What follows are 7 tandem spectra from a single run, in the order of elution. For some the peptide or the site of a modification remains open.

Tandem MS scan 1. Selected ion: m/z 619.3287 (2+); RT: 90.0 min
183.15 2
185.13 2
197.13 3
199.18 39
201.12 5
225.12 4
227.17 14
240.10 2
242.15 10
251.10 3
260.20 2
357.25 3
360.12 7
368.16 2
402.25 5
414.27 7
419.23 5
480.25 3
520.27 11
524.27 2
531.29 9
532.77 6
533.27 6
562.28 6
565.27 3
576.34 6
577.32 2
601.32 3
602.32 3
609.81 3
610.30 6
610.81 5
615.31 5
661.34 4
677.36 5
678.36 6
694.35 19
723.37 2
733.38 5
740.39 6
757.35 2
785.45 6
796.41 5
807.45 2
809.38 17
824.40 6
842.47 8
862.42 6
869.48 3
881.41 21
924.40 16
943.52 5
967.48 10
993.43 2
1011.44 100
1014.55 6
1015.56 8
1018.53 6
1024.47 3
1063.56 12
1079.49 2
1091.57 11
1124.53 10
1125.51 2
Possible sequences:
  LLSDDYDRIK 0.45
  REFEVYGPIK 0.15
  something else 0.40
Fragment assignments (best match): 199.18 is a2; 227.17 is b2; 610.81 is precursor-NH3^2+; 677.36 is y5-NH3; 260.20 is y2

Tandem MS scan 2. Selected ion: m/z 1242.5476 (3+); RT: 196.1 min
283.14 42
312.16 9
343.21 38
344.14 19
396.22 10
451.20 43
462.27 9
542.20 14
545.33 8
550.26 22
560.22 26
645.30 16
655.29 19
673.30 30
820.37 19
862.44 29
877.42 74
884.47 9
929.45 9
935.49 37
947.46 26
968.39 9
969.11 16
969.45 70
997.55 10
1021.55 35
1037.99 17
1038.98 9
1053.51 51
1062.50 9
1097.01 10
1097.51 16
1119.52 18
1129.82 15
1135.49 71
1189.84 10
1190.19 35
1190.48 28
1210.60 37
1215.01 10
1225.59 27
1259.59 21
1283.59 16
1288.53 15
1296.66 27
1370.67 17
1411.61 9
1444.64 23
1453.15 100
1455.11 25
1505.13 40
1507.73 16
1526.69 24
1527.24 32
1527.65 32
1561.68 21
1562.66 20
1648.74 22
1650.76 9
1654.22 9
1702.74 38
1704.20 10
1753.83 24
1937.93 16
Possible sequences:
  DTLDDLFPNEDEQSPAPSPGGGDVSGQHGGYEIPAR via the M+1 peak 0.90
Protein: Kinesin light chain 2 (KLC2, Q9H0B6)
Protein's organism: Homo sapiens
Fragment assignments: 1453.15 is y29^2+; 877.42 is y18^2+; 969.45 is y20^2+; 1053.51 is y22^2+; 343.21 is y3; 673.30 is b6; 862.44 is y8; 560.22 is b5; 1526.69 is y30^2+; 1753.83 is y18; 1444.64 is y29-NH3^2+; 1561.68 is b31-H2O^2+; 655.29 is b6-H2O; 820.37 is b7; 344.14 is int. LDD; 1370.67 is y13; 1937.93 is y20; 1097.51 is y23^2+ iso1; 542.20 is b5-H2O; 1097.01 is y23^2+; 312.16 is b3-H2O

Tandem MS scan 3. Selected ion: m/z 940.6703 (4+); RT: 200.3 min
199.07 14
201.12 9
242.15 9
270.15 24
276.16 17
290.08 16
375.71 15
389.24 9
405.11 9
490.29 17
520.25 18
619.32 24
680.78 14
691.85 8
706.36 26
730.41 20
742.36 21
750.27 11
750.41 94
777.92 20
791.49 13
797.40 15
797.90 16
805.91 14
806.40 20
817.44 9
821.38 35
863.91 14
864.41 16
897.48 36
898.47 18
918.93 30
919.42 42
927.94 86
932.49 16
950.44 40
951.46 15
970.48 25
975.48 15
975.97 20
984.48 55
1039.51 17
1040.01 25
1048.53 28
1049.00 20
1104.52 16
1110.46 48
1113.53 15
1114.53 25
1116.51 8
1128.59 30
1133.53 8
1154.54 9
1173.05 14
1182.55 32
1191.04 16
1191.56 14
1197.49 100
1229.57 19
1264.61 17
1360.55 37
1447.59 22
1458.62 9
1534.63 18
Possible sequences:
  QLHAYEVEYHVLQDELQ[Deamidated]ESSYSC[Carbamidomethyl]EDSETLEK 0.80
  QLHAYEVEYHVLQDELQESSYSC[Carbamidomethyl]EDSETLEK via the M+1 peak 0.15
  QLHAYEVEYHVLQ[Deamidated]DELQESSYSC[Carbamidomethyl]EDSETLEK 0.05
Protein: TBC1 domain family member 4 (TBC1D4, O60343)
Protein's organism: Homo sapiens
Fragment assignments (best match): 1197.49 is y10; 927.94 is b15^2+; 984.48 is b16^2+; 1110.46 is y9; 919.42 is b15-NH3^2+; 950.44 is y8; 1360.55 is y11; 821.38 is y7; 918.93 is b15-H2O^2+; 706.36 is y6; 1040.01 is b17-H2O^2+; 970.48 is b8; 619.32 is y5; 1447.59 is y12; 742.36 is b6; 1049.00 is b17^2+; 975.97 is b16-NH3^2+; 1534.63 is y13; 490.29 is y4; 276.16 is y2; 290.08 is int. C[Carbamidomethyl]E; 797.90 is b13-NH3^2+ iso1; 1104.52 is b18-H2O^2+; 1113.53 is b18^2+; 797.40 is b13-NH3^2+; 975.48 is b16-H2O^2+; 805.91 is b13^2+; 680.78 is y11^2+; 1191.56 is b20-H2O^2+; 405.11 is int. C[Carbamidomethyl]ED; 242.15 is b2; 389.24 is y3; 1116.51 is b9-NH3; 1133.53 is b9

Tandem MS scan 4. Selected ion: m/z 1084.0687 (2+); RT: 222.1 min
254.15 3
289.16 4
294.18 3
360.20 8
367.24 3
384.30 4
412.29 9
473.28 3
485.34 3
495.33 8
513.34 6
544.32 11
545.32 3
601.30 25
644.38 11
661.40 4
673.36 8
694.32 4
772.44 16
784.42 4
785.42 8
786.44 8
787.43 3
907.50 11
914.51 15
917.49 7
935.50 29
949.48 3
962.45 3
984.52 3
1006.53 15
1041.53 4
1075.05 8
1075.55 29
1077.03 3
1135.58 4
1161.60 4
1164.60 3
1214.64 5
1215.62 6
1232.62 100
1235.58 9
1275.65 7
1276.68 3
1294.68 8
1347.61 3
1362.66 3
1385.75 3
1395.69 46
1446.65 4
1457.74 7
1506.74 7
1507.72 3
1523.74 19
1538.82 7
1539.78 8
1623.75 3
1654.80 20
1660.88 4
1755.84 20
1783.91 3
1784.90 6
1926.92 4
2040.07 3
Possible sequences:
  KLGLTMQYPEGYLEALANR 0.99
Protein: E3 ubiquitin-protein ligase UHRF1 (UHRF1, Q96T88)
Protein's organism: Homo sapiens
Fragment assignments: 1232.62 is y11; 1395.69 is y12; 1075.55 is precursor-NH3^2+; 935.50 is b8; 601.30 is b11-NH3^2+; 1755.84 is y15; 1654.80 is y14; 1523.74 is y13; 772.44 is b7; 1006.53 is y9; 544.32 is y5; 644.38 is b6; 412.29 is b4; 786.44 is y7; 360.20 is y3; 495.33 is b5-H2O; 673.36 is y6; 1075.05 is precursor-H2O^2+; 1506.74 is y13-NH3; 917.49 is b8-H2O; 513.34 is b5; 1215.62 is y11-NH3; 384.30 is a4; 1135.58 is y10; 289.16 is y2; 1161.60 is b10; 473.28 is y4; 485.34 is a5

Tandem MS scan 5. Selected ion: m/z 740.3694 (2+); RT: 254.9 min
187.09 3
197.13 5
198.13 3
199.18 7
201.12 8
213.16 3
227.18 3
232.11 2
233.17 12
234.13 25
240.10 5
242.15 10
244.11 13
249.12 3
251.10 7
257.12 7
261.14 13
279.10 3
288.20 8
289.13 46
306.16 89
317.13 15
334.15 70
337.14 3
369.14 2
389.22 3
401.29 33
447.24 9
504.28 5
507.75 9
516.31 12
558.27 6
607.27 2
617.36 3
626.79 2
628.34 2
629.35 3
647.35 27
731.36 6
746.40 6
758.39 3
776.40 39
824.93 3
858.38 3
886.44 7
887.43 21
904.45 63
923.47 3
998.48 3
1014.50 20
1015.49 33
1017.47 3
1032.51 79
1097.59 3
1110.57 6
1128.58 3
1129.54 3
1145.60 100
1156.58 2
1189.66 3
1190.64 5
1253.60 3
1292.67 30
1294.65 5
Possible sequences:
  WFIQQEMDLLR via the M+1 peak 0.90
Protein: DNA primase large subunit (PRIM2, P49643)
Protein's organism: Homo sapiens
Fragment assignments: 1145.60 is y9; 306.16 is a2; 1032.51 is y8; 334.15 is b2; 904.45 is y7; 776.40 is y6; 1015.49 is y8-NH3; 401.29 is y3; 1292.67 is y10; 647.35 is y5; 887.43 is y7-NH3; 1014.50 is y8-H2O; 516.31 is y4; 242.15 is int. IQ; 507.75 is y8-H2O^2+; 447.24 is b3; 288.20 is y2; 199.18 is int. LL-CO; 886.44 is y7-H2O; 257.12 is int. QQ; 731.36 is precursor-NH3^2+; 558.27 is b4-NH3; 758.39 is y6-H2O; 629.35 is y5-H2O; 389.22 is int. FIQ; 1128.58 is y9-NH3; 227.18 is int. LL

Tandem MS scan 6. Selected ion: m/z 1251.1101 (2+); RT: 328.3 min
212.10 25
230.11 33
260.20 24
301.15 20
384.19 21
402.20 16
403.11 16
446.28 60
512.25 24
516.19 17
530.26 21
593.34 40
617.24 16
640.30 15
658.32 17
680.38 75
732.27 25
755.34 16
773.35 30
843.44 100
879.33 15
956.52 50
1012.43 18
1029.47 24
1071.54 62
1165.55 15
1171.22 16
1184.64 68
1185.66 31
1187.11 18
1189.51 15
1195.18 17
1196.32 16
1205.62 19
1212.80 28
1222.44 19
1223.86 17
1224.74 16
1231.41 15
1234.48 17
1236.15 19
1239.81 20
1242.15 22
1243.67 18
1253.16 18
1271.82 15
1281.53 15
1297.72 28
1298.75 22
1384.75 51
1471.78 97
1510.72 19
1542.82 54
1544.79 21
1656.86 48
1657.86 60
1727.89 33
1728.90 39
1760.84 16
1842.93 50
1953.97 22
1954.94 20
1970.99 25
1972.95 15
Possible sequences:
  ATGATQQDANASSLLDIYSFWLK via the M+1 peak 0.90
Protein: Nucleolar and coiled-body phosphoprotein 1 (NOLC1, Q14978)
Protein's organism: Homo sapiens
Fragment assignments: 843.44 is y6; 1471.78 is y12; 680.38 is y5; 1184.64 is y9; 1071.54 is y8; 1657.86 is y14 iso1; 446.28 is y3; 1542.82 is y13; 1384.75 is y11; 1842.93 is y16; 956.52 is y7; 1656.86 is y14; 593.34 is y4; 1728.90 is y15 iso1; 230.11 is b3; 1727.89 is y15; 773.35 is b8; 1297.72 is y10; 1970.99 is y17; 212.10 is b3-H2O; 260.20 is y2; 512.25 is b6-H2O; 1029.47 is b11; 1953.97 is y17-NH3; 384.19 is b5-H2O; 530.26 is b6; 301.15 is b4; 1012.43 is b11-NH3; 658.32 is b7; 755.34 is b8-H2O; 402.20 is b5; 640.30 is b7-H2O

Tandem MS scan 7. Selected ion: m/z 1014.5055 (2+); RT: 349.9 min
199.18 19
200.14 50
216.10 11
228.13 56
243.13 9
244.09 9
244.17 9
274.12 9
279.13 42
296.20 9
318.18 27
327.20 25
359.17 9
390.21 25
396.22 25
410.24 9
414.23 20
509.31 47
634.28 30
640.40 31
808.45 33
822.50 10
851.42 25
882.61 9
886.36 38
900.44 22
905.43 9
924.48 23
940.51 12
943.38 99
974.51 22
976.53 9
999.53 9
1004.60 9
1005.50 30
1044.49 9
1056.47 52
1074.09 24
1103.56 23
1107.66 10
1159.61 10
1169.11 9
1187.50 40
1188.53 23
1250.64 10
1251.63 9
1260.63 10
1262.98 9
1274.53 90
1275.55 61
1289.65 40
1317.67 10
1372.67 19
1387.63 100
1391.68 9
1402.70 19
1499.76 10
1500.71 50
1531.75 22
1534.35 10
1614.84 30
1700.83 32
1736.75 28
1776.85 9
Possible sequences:
  NIVSLLLSMLGHDEDNTR via the M+1 peak 0.90
Protein: Stalled ribosome sensor GCN1 (GCN1, Q92616)
Protein's organism: Homo sapiens
Fragment assignments: 1387.63 is y12; 943.38 is y8; 1274.53 is y11; 228.13 is b2; 1056.47 is y9; 1500.71 is y13; 200.14 is a2; 509.31 is b5-H2O; 1187.50 is y10; 886.36 is y7; 1700.83 is y15; 640.40 is b6; 1005.50 is precursor-NH3^2+; 634.28 is y5; 327.20 is b3; 390.21 is y3; 396.22 is b4-H2O; 414.23 is b4; 216.10 is int. NT; 822.50 is b8-H2O

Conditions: The sample was sourced from Homo sapiens. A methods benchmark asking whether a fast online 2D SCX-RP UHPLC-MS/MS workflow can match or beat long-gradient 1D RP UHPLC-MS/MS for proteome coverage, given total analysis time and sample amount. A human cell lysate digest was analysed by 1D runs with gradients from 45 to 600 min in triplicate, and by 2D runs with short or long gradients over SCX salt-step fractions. Recorded for this sample: material: cell lysate tryptic digest; method: 1D RP UHPLC-MS/MS, 360 min gradient. Enzyme: trypsin. Fragmentation method: HCD.